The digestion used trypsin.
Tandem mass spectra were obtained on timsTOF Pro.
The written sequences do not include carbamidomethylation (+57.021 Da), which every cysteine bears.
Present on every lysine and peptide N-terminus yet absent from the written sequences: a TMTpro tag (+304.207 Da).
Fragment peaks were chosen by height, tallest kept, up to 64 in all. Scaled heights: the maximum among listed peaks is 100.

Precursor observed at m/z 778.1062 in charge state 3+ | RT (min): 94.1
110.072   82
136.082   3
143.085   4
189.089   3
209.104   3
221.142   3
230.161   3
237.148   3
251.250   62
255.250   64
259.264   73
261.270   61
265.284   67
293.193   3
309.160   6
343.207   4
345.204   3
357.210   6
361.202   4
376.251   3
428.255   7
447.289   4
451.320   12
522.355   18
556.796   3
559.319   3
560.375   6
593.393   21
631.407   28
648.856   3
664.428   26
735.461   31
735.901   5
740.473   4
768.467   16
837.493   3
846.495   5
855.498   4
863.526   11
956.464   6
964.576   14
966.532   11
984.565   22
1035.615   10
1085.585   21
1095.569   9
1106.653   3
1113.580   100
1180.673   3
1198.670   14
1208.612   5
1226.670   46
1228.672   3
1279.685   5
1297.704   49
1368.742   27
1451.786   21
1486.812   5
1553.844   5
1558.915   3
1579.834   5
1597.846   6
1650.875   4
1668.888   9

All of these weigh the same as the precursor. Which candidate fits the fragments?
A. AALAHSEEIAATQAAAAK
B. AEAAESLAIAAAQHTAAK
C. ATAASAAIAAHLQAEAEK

AALAHSEEIAATQAAAAK, listed as A. Looking at matched b and y ions, we get 22 for A, 4 for B and 2 for C.

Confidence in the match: 0.99
Fragment matches: 451.32 [y1] | 522.36 [y2] | 593.39 [y3] | 664.43 [y4] | 735.46 [y5] | 863.53 [y6] | 964.58 [y7] | 1035.62 [y8] | 1106.65 [y9] | 376.25 [b1] | 447.29 [b2] | 560.38 [b3] | 631.41 [b4] | 768.47 [b5] | 855.50 [b6] | 428.26 [b6++] | 1113.58 [b8] | 1226.67 [b9] | 1297.70 [b10] | 1368.74 [b11] | 1597.85 [b13] | 1668.89 [b14] | 846.50 [y6-NH3] | 837.49 [b6-H2O] | 966.53 [b7-H2O] | 1095.57 [b8-H2O] | 1279.69 [b10-H2O] | 1451.79 [b12-H2O] | 1579.83 [b13-H2O] | 1650.88 [b14-H2O] | 740.47 [a5] | 1085.59 [a8] | 1198.67 [a9] | 209.10 [int(AH)] | 357.21 [int(IAAT)] | 110.07 [Imm-H]